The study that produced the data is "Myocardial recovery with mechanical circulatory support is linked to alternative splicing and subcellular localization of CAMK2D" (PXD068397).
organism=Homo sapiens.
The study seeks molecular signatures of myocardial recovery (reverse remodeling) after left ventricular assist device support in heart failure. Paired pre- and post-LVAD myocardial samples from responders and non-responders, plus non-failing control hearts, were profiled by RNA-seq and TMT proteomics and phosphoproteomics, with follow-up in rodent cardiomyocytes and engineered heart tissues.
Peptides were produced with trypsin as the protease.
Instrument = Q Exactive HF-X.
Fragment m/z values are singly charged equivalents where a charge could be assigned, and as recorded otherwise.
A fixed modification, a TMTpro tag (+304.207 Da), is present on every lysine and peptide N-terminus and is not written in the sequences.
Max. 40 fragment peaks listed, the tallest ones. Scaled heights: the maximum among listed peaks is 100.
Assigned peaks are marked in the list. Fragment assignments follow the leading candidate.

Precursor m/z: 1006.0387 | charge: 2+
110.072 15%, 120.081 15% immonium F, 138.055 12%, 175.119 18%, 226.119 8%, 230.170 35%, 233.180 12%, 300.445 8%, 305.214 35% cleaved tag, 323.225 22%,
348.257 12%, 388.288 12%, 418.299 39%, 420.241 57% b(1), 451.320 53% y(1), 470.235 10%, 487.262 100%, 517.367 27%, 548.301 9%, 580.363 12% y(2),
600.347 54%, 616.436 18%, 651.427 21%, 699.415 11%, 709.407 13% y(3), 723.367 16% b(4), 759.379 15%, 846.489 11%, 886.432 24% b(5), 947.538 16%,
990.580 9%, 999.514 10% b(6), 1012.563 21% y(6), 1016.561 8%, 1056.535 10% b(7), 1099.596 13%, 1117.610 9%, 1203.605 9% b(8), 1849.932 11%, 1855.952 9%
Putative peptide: N(+0.98)TMAYIGFVEEK - 0.99
PTMs: deamidation on N1
Error: -0.0 ppm
Matched intensity: 34%
Cleavages seen: 9 of 11
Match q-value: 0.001
Species: Homo sapiens
Measured neutral mass: 2010.063 Da
Order taken from the database: T2-A4